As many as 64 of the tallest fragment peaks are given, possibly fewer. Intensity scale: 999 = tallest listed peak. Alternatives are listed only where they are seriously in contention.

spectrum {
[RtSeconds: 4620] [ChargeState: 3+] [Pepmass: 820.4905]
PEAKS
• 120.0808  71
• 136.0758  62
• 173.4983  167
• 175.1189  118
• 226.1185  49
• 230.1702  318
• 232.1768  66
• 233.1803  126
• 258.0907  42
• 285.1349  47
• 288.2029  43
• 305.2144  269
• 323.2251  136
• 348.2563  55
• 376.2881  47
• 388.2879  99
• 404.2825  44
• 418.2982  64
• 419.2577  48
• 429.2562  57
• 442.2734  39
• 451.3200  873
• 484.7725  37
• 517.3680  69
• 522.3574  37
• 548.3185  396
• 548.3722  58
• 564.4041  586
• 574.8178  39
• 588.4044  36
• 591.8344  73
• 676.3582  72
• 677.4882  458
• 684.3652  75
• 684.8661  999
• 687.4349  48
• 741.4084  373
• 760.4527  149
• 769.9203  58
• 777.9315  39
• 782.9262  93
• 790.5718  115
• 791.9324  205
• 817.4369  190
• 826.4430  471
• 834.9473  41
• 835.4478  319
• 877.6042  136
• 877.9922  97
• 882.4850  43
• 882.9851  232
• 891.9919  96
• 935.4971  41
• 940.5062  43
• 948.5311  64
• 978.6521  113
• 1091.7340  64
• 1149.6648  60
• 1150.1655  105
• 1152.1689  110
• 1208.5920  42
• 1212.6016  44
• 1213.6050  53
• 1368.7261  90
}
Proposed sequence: (tmtpro)-NK(tmtpro)EDSADITSILLK(tmtpro), 99%
Formula: C90[13C]21H190N20[15N]6O34; Intensity explained: 66%; Order not fixed by the main ion series: K2-D4, A6-D7
Marked peaks: 451.3200 -> y1; 564.4041 -> y2; 677.4882 -> y3; 790.5718 -> y4; 877.6042 -> y5; 978.6521 -> y6; 1091.7340 -> y7; 419.2577 -> b1; 548.3185 -> b4^2+; 591.8344 -> b5^2+; 1368.7261 -> b7; 684.8661 -> b7^2+; 741.4084 -> b8^2+; 791.9324 -> b9^2+; 835.4478 -> b10^2+; 891.9919 -> b11^2+; 948.5311 -> b12^2+; 676.3582 -> b7-NH3^2+; 782.9262 -> b9-H2O^2+; 826.4430 -> b10-H2O^2+; 882.9851 -> b11-H2O^2+; 305.2144 -> intact tag

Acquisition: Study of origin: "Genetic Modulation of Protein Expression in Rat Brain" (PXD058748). The sample was sourced from Rattus norvegicus. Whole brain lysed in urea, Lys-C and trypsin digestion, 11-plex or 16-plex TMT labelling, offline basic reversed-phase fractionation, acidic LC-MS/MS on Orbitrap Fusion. Sample details: material: whole brain. Digest: trypsin. These are HCD spectra acquired on Orbitrap Fusion.